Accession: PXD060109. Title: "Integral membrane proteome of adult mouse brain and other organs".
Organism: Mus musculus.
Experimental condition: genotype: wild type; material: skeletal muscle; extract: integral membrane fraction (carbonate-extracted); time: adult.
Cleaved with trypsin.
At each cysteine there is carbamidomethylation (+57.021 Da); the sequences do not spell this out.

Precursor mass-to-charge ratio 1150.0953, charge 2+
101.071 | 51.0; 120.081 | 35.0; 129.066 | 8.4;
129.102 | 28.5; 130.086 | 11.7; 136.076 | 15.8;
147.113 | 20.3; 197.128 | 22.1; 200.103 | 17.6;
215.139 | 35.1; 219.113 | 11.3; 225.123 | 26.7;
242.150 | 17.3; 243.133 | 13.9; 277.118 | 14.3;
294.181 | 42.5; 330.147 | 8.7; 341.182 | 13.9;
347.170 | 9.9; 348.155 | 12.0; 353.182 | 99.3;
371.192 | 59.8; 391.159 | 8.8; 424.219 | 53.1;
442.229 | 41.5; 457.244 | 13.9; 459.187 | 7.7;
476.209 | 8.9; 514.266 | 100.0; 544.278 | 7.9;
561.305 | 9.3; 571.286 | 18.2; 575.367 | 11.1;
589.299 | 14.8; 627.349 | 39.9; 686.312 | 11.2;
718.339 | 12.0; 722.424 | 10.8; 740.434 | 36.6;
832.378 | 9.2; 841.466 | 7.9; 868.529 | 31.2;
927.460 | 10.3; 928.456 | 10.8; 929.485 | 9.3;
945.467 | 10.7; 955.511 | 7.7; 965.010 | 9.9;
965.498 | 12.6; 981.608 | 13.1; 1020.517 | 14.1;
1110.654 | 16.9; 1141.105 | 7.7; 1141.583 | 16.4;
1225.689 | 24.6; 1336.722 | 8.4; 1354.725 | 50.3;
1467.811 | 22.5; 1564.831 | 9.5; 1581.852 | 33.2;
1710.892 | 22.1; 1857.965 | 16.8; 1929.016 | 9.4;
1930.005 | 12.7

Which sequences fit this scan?
1) ELQAFENIEDEIKLIGYFK (high)

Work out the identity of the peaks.
514.266: y4+ | 353.182: b3-H2O+ | 371.192: b3+ | 424.219: b4-H2O+ | 101.071: Imm-Q | 1354.725: y11+ | 294.181: y2+ | 442.229: b4+ | 627.349: y5+ | 740.434: y6+ | 215.139: a2+ | 120.081: Imm-F | 1581.852: y13+ | 868.529: y7+ | 129.102: y1-H2O+ | 225.123: b2-H2O+ | 1225.689: y10+ | 1467.811: y12+ | 1710.892: y14+ | 147.113: y1+ | 571.286: b5-H2O+ | 200.103: int(QA) | 242.150: int(LQ) | 1110.654: y9+ | 1857.965: y15+ | 1141.583: precursor-NH3++ | 136.076: Imm-Y | 589.299: b5+ | 277.118: int(FE) | 1020.517: y17-NH3++ | 243.133: b2+ | 457.244: y3+ | 981.608: y8+ | 1930.005: y16+ M+1 | 348.155: int(AFE) | 718.339: b6+ | 130.086: y1-NH3+ | 219.113: int(AF) | 928.456: b8-H2O+ M+1 | 945.467: b8+ | 927.460: b8-H2O+ | 965.010: y16++ | 347.170: int(QAF) | 1564.831: y13-NH3+ | 1929.016: y16+ | 561.305: a5+ | 929.485: y15++ | 832.378: b7+ | 391.159: int(FEN) | 330.147: int(AFE-H2O) | 1336.722: y11-H2O+

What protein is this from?
Calsequestrin-1 (Casq1, O09165), residues 169 to 187.

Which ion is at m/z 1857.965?
The identity of the m/z 1857.965 peak is y15+: the last 15 residues (FENIEDEIKLIGYFK), charge 1+.

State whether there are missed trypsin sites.
missed=1; after K13.

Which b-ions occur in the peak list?
b2, b3, b4, b5, b6, b7 and b8.